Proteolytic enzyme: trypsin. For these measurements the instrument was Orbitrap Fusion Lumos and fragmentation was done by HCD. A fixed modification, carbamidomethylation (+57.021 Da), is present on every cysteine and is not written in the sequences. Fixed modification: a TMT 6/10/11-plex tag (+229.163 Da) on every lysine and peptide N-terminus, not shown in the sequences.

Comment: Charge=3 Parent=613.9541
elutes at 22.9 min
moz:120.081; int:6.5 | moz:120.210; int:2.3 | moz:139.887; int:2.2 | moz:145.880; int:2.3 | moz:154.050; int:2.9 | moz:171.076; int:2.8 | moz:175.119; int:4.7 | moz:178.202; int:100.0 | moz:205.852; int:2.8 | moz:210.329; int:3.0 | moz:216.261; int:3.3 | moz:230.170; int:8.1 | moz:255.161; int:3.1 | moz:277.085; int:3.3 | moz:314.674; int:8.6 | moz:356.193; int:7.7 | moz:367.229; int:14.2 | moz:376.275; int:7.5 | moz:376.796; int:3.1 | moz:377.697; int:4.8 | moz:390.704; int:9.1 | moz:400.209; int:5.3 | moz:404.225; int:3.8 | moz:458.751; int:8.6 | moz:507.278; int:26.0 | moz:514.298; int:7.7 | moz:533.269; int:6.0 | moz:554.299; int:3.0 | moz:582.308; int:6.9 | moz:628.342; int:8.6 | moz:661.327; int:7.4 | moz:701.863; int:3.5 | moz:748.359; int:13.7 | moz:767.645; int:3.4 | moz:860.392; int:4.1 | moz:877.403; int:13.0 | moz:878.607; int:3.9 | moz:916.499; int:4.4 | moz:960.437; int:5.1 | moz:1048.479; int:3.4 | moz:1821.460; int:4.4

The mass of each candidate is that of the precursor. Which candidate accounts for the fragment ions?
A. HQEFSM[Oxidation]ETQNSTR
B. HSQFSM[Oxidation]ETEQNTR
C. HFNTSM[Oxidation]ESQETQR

C. Matched b and y ion counts: 2 for A, 5 for B and 10 for C.

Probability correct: 0.99
Fragment ions: {"imm. F": 120.081, "y1": 175.119, "tag ion": 230.170, "b3++": 314.674, "b4-H2O++": 356.193, "b1": 367.229, "y3": 404.225, "b2": 514.298, "y4": 533.269, "b3": 628.342, "y5": 661.327, "y6": 748.359, "y7": 877.403, "y8-CH4SO": 960.437}